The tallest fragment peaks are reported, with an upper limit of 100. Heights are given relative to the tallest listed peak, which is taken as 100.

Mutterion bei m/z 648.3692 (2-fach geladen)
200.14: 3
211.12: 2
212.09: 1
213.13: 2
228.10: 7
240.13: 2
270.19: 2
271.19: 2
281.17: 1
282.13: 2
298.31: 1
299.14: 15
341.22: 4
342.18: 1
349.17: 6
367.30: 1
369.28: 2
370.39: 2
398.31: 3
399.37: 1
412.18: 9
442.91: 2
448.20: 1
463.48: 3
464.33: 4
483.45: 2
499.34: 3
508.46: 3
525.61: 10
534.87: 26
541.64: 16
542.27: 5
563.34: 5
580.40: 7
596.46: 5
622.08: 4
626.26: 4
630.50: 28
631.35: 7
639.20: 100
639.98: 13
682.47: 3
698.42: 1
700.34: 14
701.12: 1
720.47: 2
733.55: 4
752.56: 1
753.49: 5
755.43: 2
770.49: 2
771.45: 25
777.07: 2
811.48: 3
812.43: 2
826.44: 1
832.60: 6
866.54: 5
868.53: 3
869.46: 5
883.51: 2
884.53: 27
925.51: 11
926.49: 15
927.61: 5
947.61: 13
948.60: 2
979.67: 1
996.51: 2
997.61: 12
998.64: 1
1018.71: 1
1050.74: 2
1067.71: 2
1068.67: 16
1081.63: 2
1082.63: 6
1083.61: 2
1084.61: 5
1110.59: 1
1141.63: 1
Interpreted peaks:
y_3 349.17
y_4 464.33
y_5 563.34
y_6 700.34
y_7 771.45
y_8 884.53
y_9 997.61
y_9^2 499.34
y_10 1068.67
y_10^2 534.87
b_2 228.10
b_3 299.14
b_4 412.18
b_6 596.46
b_7 733.55
b_8 832.60
b_9 947.61
b_10 1084.61
y_6-H2O 682.47
y_7-H2O 753.49
y_8-H2O 866.54
b_5-NH3 508.46
a_2 200.14
precursor-H2O^2 639.20
b_9 iso1 948.60
y_9 iso1 998.64
Best hit: NIAIIAHVDHGK(+8.01)
How sure: 99%
Alternative assignments: none
Mods: a heavy SILAC label on K12 | Chemical formula: C51[13C]6H94N16[15N]2O16 | Monoisotopic mass: 1294.7237 Da | Precursor error: +0.1 ppm | Share of listed intensity explained: 61% | Species: Staphylococcus aureus | Precursor neutral mass: 1294.724 Da

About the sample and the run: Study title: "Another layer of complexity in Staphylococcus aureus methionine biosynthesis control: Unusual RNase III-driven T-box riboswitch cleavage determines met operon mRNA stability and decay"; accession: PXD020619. Taxonomy: Staphylococcus aureus subsp. aureus str. Newman. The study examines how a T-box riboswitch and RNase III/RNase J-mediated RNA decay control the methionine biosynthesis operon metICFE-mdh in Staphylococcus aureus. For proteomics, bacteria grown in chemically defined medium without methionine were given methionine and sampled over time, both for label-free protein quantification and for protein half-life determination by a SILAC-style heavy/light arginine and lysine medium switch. Recorded for this sample: strain: Newman; material: cells; medium: chemically defined medium without methionine; treatment: methionine addition after methionine deprivation; dose: 10 mM methionine. Protease for the digest: trypsin. Fragment masses are of low resolution, good to about 0.5 m/z.